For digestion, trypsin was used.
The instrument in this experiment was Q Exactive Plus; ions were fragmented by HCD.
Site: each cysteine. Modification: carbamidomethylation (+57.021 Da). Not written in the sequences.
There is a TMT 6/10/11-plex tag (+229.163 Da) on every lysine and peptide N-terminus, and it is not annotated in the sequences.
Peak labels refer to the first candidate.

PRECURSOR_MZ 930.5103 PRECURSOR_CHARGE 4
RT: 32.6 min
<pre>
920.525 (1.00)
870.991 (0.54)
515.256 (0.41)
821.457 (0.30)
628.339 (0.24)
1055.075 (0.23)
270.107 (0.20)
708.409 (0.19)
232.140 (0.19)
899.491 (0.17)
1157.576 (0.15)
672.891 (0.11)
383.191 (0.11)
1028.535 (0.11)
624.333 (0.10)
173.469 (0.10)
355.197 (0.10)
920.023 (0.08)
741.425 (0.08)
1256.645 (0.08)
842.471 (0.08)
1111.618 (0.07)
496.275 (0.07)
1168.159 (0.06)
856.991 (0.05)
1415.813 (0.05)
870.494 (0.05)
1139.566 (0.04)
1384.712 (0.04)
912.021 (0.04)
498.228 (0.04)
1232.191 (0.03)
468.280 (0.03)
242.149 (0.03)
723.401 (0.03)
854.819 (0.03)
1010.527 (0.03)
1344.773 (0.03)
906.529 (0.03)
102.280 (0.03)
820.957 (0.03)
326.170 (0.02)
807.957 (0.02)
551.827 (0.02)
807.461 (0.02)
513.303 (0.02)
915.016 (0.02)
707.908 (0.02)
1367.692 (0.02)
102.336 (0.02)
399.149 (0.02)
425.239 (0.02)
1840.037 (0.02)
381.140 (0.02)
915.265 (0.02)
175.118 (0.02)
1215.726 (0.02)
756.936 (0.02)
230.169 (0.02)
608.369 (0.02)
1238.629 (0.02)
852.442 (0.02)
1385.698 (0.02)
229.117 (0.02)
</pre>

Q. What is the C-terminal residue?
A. That is arginine (R).

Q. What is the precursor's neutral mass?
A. In daltons, 3718.012, from (m/z − 1.00728) × 4.

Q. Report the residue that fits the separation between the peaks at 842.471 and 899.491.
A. The gap comes to 57.020. The residue that fits is glycine (G), residue mass 57.021.

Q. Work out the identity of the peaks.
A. y1 +R 175.12, y2 +G 232.14, y5 +PAD 515.26, y6 +I 628.34, y7 +I 741.43, y8 +T 842.47, y9 +G 899.49, y10 +E 1028.54, y11 +E 1157.58, y12 +V 1256.65, y13 +Q 1384.71, b6++ 551.83, b7 +I 1215.73, b7++ 608.37, b8 +E 1344.77, b8++ 672.89, b9 +A 1415.81, b9++ 708.41, b10++ +P 756.94, b11++ +E 821.46, b12++ +V 870.99, b13 +V 1840.04, b13++ 920.53, b16++ +PGD 1055.08, b17++ +I 1111.62, b18++ +L 1168.16, b19++ +Q 1232.19, y5-NH3 498.23, y10-H2O 1010.53, y11-H2O 1139.57, y12-H2O 1238.63, internal EV 229.12, internal LQ 242.15, internal PGD 270.11, internal PEV 326.17, internal PGDI 383.19, internal PEVV 425.24, internal PGDIL 496.28, internal PGDILQ 624.33, tag ion 230.17

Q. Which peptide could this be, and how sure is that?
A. DGTLKEIEAPEVVPGDILQVEEGTIIPADGR (prob. 99%)